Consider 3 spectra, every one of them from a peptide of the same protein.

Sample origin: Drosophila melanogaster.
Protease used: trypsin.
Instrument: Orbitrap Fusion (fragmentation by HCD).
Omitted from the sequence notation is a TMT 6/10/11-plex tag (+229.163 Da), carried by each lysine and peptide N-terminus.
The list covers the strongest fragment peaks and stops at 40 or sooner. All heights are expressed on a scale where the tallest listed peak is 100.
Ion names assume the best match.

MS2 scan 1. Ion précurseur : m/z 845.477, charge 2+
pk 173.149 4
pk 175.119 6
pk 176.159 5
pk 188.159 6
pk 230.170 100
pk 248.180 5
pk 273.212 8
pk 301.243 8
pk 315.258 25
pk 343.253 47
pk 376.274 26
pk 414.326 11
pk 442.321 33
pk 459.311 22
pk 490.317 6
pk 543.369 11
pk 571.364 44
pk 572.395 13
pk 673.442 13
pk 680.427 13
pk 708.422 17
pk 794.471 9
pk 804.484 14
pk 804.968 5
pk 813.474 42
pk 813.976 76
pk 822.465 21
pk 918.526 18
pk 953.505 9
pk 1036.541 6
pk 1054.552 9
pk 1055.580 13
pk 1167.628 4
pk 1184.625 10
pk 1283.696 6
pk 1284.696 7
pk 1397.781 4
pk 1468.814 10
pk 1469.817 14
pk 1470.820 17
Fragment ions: 230.17 [cleaved tag], 315.26 [a(1)], 343.25 [b(1)], 376.27 [y(1)], 414.33 [a(2)], 442.32 [b(2)], 459.31 [y(2)-CH4SO], 543.37 [a(3)], 571.36 [b(3)], 572.40 [y(3)-CH4SO], 673.44 [y(4)-CH4SO], 680.43 [a(4)], 708.42 [b(4)], 794.47 [a(5)], 804.48 [y(5)-CH4SO], 813.47 [precursor-CH4SO²⁺], 813.98 [precursor-CH4SO²⁺ isotope], 822.47 [b(5)], 918.53 [y(6)-CH4SO], 953.51 [b(6)], 1036.54 [b(7)-H2O], 1054.55 [b(7)], 1055.58 [y(7)-CH4SO], 1167.63 [b(8)], 1184.63 [y(8)-CH4SO], 1283.70 [y(9)-CH4SO], 1284.70 [y(9)-CH4SO isotope]
Matches:
  LVEHNMTLM(ox)K, 99%

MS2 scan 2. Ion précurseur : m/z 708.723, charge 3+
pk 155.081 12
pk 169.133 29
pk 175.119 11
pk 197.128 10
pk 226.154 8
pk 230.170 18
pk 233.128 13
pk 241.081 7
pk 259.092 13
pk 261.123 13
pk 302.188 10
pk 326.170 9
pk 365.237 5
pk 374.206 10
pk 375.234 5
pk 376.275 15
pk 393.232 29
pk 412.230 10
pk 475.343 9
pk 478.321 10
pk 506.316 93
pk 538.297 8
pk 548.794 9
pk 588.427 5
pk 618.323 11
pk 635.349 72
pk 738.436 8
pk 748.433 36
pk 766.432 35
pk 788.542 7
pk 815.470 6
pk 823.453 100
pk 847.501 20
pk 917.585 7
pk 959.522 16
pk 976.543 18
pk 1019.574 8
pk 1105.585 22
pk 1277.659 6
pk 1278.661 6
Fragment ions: 155.08 [int. GP], 169.13 [int. PV-CO], 175.12 [y(1)], 197.13 [int. PV], 230.17 [cleaved tag], 233.13 [int. PY-CO], 241.08 [int. EE-H2O], 259.09 [int. EE], 261.12 [int. PY], 326.17 [int. PVE], 365.24 [a(1)], 374.21 [int. IPY], 375.23 [y(3)], 393.23 [b(1)], 478.32 [a(2)], 506.32 [b(2)], 538.30 [y(4)], 618.32 [y(5)-NH3], 635.35 [y(5)], 738.44 [a(4)], 748.43 [y(6)], 766.43 [b(4)], 823.45 [b(5)], 847.50 [y(7)], 959.52 [y(8)-NH3], 976.54 [y(8)], 1019.57 [b(7)], 1105.59 [y(9)], 1277.66 [b(9)], 1278.66 [b(9) isotope]
Matches:
  YIPYGPVEEVLPYLSR, 99%

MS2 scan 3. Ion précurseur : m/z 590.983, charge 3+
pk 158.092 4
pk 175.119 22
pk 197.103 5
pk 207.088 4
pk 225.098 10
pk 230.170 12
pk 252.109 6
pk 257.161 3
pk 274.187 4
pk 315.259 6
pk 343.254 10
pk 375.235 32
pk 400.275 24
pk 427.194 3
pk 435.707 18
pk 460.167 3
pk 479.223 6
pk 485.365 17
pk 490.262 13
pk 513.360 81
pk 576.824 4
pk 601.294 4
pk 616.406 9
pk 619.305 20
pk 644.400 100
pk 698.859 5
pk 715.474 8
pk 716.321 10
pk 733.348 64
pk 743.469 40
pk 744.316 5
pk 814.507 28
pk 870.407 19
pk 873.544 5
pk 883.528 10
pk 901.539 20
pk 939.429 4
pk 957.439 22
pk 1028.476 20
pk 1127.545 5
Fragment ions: 158.09 [y(1)-NH3], 175.12 [y(1)], 197.10 [int. SH-CO], 207.09 [int. SH-H2O], 225.10 [int. SH], 230.17 [cleaved tag], 252.11 [int. HN], 257.16 [y(2)-NH3], 274.19 [y(2)], 315.26 [a(1)], 343.25 [b(1)], 375.24 [y(3)], 400.28 [b(2)], 427.19 [y(7)-NH3²⁺], 435.71 [y(7)²⁺], 460.17 [int. NEDT], 479.22 [y(8)²⁺], 485.37 [a(3)], 490.26 [y(4)], 513.36 [b(3)], 576.82 [b(9)²⁺], 601.29 [y(5)-H2O], 616.41 [a(4)], 619.31 [y(5)], 644.40 [b(4)], 698.86 [b(11)²⁺], 715.47 [a(5)], 716.32 [y(6)-NH3], 733.35 [y(6)], 743.47 [b(5)], 814.51 [b(6)], 870.41 [y(7)], 873.54 [a(7)], 883.53 [b(7)-H2O], 901.54 [b(7)], 939.43 [y(8)-H2O], 957.44 [y(8)], 1028.48 [y(9)], 1127.55 [y(10)]
Matches:
  IGIMVASHNEDTVR, 99%

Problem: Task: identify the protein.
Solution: Proline dehydrogenase 1, mitochondrial (slgA, Q04499).

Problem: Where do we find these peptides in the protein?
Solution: LVEHNMTLMK (148-157), IGIMVASHNEDTVR (566-579), YIPYGPVEEVLPYLSR (623-638).

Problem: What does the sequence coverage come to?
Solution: 40 of 681 amino acid residues (6%).